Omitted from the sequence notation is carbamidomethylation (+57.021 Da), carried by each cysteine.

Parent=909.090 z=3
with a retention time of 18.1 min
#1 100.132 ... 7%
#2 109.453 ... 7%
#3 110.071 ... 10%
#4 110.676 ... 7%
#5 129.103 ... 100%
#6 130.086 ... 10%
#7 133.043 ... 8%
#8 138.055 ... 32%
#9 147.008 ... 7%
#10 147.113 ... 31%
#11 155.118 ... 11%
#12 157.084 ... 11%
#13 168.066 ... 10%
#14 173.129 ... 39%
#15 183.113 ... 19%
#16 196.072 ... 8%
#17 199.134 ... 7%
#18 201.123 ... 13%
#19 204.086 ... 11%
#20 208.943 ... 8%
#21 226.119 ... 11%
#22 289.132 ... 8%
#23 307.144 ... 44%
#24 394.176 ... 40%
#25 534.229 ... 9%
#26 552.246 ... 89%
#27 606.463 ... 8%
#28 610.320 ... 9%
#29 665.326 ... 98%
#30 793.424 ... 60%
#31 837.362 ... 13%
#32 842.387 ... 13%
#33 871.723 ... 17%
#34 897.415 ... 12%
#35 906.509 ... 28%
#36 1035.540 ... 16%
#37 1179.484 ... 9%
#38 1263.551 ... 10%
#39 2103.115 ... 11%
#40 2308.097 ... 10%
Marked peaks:
147.11	y1
307.14	y2
394.18	y3
552.25	y5
665.33	y6
793.42	y7
906.51	y8
842.39	y22+++
201.12	b2
129.10	y1-H2O
130.09	y1-NH3
289.13	y2-H2O
534.23	y5-H2O
183.11	b2-H2O
173.13	a2
133.04	imm C(cam)
Suggested sequence: LSSGNEEN[+0.9840]KKEEDNDEIKIGTSCK [25%] or LSSGN[+0.9840]EENKKEEDNDEIKIGTSCK [25%] or LSSGNEENKKEEDNDEIKIGTSCK picked at isotope +1 [25%] or LSSGNEENKKEEDN[+0.9840]DEIKIGTSCK [15%]
Taxon: Homo sapiens | Neutral mass: 2724.248 Da

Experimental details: The sample was obtained from Homo sapiens. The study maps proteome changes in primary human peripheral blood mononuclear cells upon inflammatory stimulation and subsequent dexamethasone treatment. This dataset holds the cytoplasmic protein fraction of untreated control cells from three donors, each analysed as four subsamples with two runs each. The sample: material: peripheral blood mononuclear cells; treatment: untreated control; extract: cytoplasmic proteins; method: LC-MS/MS, Q Exactive. The protein sample was treated with trypsin for digestion. Fragmentation was carried out by HCD.